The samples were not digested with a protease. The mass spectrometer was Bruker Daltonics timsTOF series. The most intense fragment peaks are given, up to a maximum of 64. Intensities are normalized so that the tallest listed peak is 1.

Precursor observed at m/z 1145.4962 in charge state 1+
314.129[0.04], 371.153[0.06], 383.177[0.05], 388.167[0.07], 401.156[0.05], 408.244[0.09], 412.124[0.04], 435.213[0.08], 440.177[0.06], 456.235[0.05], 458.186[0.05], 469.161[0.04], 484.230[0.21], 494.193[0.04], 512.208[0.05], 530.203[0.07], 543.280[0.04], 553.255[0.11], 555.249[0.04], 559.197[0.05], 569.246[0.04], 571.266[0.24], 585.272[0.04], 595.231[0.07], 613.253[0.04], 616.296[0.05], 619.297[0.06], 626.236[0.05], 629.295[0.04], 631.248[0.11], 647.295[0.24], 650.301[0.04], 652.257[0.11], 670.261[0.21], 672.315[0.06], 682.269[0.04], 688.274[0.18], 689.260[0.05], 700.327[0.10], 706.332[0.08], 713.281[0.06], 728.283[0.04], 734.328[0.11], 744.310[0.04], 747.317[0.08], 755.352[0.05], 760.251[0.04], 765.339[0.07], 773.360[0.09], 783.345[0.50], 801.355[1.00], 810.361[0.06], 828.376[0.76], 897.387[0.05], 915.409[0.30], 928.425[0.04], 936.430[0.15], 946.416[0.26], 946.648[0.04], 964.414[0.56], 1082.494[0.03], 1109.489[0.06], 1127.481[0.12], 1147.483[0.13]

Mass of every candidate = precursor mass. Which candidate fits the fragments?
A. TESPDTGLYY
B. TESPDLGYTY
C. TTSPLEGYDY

TESPDTGLYY, option A.

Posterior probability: 0.99
Peak assignments: y5 616.296; y7 828.376; y8 915.409; b5 530.203; b6 631.248; b7 688.274; b8 801.355; b9 964.414; y7-H2O 810.361; y8-H2O 897.387; b5-H2O 512.208; b6-H2O 613.253; b7-H2O 670.261; b8-H2O 783.345; b9-H2O 946.416; a8 773.360; a9 936.430; parent-H2O 1127.481; internal-ESP 314.129; internal-PDTG 371.153; internal-PDTGL 484.230; internal-PDTGLY 647.295